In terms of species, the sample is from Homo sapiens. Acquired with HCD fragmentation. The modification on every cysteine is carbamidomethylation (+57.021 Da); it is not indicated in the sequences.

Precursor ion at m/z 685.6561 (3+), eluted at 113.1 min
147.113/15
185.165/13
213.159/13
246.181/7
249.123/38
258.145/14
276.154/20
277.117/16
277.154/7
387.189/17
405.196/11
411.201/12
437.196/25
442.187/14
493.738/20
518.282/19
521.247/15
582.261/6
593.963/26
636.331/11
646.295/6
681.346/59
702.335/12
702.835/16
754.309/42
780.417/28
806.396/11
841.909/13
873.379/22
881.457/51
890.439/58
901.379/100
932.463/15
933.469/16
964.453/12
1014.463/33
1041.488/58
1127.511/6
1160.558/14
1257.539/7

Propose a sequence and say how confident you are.
SGTQHAGDFICTVYLEEK 99%

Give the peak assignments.
y(1)	147.11
y(2)-18	258.15
y(2)	276.15
internal YL	277.15
y(3)-18	387.19
y(3)	405.20
b(9)-18^2	442.19
y(4)	518.28
y(8)^2	521.25
b(6)	582.26
y(5)	681.35
b(8)	754.31
y(6)	780.42
a(9)	873.38
y(7)	881.46
b(9)	901.38
b(10)	1014.46
y(8)	1041.49
b(12)-18	1257.54